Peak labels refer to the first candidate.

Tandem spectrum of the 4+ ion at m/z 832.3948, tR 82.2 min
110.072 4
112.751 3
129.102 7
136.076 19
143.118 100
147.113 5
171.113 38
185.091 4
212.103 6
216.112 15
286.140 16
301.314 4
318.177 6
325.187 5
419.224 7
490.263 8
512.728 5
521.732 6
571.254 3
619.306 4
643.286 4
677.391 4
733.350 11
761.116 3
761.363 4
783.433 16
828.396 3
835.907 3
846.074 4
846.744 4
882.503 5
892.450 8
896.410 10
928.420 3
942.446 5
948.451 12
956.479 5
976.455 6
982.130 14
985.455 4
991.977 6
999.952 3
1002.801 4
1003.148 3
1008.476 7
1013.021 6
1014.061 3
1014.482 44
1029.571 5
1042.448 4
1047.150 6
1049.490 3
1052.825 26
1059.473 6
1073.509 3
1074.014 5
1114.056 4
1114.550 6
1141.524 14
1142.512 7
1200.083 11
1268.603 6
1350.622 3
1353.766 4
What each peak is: 110.072 -> imm. H, 129.102 -> y1-H2O, 136.076 -> imm. Y, 143.118 -> a2, 147.113 -> y1, 171.113 -> b2, 286.140 -> b3, 318.177 -> y3, 419.224 -> y4, 490.263 -> y5, 521.732 -> y9-NH3²⁺, 619.306 -> y6, 643.286 -> PTGSYH internal, 733.350 -> y7, 761.116 -> y27⁴⁺, 761.363 -> y27⁴⁺+i, 835.907 -> y14²⁺, 846.074 -> y22³⁺, 892.450 -> y15²⁺, 896.410 -> y8, 928.420 -> b9, 948.451 -> y25³⁺, 956.479 -> y16²⁺, 982.130 -> y26³⁺, 1013.021 -> y17²⁺, 1014.482 -> y27³⁺, 1042.448 -> y9-NH3, 1052.825 -> y28³⁺, 1059.473 -> y9, 1114.056 -> y19²⁺, 1114.550 -> y19²⁺+i, 1141.524 -> y10-NH3, 1200.083 -> y21²⁺, 1268.603 -> y22²⁺
Assignment: GIDPTGSYHGDSDLQLERINVYYNEATGNK (near certain)
Molecular formula: C143H216N40O52 | Calculated mass: 3325.5487 Da | Explained intensity: 73% | Bond coverage: 19 of 29 | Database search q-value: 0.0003 | Source protein: Tubulin beta-2B chain (Tubb2b, Q9CWF2)

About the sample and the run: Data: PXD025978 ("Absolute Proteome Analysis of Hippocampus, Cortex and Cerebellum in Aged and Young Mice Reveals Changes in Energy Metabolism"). Source organism: Mus musculus. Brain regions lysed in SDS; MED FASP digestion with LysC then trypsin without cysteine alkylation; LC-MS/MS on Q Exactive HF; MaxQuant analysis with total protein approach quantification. Experimental condition: strain: C57BL/10J; extract: SDS lysate, MED FASP LysC and trypsin digest. Protease for the digest: trypsin. Fragmentation was carried out by HCD, with Q Exactive HF as the instrument.